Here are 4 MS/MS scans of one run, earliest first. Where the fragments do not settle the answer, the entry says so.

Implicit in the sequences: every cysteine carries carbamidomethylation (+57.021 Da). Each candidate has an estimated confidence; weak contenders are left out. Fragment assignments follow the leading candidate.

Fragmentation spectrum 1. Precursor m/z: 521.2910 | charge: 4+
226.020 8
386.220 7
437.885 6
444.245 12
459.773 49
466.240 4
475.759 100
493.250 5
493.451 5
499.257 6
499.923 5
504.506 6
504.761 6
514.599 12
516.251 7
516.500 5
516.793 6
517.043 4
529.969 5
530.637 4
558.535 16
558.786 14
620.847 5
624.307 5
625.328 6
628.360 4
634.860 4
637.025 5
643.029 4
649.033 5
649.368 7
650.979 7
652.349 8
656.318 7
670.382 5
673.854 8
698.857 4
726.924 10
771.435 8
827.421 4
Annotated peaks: 493.25 (y4) | 620.85 (b11^2) | 670.38 (b12^2 +V) | 726.92 (b13^2 +I) | 530.64 (b14^3 +H) | 643.03 (b17^3 +VHT) | 516.79 (parent-H2O^4) | 517.04 (parent-H2O^4+i)
Sequence: VGALRQRFPNTVIHVHTH (more likely than not, 80%); something unlisted (less likely, 20%)

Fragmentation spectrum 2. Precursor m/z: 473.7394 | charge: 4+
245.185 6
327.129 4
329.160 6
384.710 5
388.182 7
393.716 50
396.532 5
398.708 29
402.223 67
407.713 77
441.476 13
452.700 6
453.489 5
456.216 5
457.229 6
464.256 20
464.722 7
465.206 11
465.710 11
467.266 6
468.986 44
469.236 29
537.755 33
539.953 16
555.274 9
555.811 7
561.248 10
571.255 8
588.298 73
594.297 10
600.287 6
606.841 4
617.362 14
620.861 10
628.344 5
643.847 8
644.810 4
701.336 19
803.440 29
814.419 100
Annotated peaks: 537.76 (y9^2) | 594.30 (y10^2 +I) | 396.53 (y10^3) | 644.81 (y11^2 +T) | 468.99 (parent-H2O^4) | 469.24 (parent-NH3^4)
Sequence: AMRFPTIGFDKAAM[Oxidation]RY picked at isotope +1 (about even, 45%); something unlisted (about even, 55%)

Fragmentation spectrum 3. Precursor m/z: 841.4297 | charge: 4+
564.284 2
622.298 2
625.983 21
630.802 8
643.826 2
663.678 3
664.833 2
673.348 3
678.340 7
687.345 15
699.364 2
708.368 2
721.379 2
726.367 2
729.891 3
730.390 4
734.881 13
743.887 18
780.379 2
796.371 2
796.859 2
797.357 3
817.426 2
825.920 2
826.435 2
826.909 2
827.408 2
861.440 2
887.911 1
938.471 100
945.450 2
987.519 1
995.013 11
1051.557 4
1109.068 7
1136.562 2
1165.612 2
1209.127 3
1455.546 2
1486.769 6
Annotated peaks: 825.92 (y14^2) | 938.47 (y16^2 +PQ) | 625.98 (y16^3) | 995.01 (y17^2 +L) | 663.68 (y17^3) | 1051.56 (y18^2 +L) | 1109.07 (y19^2 +D) | 1165.61 (y20^2 +L) | 1209.13 (y21^2 +S) | 945.45 (b9) | 630.80 (b12^2 +SLD) | 687.35 (b13^2 +L) | 1486.77 (b14 +L) | 743.89 (b14^2) | 564.28 (b11-H2O^2) | 678.34 (b13-H2O^2) | 734.88 (b14-H2O^2)
Sequence: GSCVSRNIASLDLLPQLM[Oxidation]EGDASVEPKRRF picked at isotope +1 (about even, 60%); something unlisted (about even, 40%)

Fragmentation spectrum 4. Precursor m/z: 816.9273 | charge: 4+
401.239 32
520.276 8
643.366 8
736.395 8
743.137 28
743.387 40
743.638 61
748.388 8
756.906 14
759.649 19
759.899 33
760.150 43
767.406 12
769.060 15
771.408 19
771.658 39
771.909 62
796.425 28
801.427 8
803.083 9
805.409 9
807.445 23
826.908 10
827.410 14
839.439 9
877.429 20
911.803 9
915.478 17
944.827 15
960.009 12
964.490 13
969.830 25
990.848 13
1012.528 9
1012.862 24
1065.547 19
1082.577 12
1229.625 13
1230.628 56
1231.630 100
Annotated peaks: 801.43 (y7) | 964.49 (y8 +Y) | 796.43 (y20^3) | 839.44 (y21^3 +E) | 915.48 (y23^3 +VE) | 969.83 (y24^3 +Y) | 1012.53 (y25^3 +K) | 759.65 (y25^4) | 520.28 (b4) | 748.39 (b6 +VE) | 877.43 (b7 +E) | 767.41 (b19^3) | 911.80 (b23^3) | 944.83 (b24^3 +V) | 759.90 (y25^4+i) | 760.15 (y25^4+2i) | 1012.86 (y25^3+i)
Sequence: VEKYVEEPRHIEIQIIADHYGNVVHLY picked at isotope +1 (highly likely, 90%)
Bond coverage: 9 of 26 | Taxon: Chlamydomonas reinhardtii

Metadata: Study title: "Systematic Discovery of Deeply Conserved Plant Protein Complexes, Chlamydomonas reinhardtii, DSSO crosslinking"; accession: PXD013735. Sample from Chlamydomonas reinhardtii. Sample conditions: run type: fraction series; strain: UTEX 90; material: whole-cell native extract; treatment: DSSO crosslinking (0.5 mM, 1 hour); extract: size exclusion chromatography fraction of native extract; fraction: SEC fraction 19. Cleavage enzyme: chymotrypsin. How were the spectra acquired? On Orbitrap Fusion Lumos, using CID.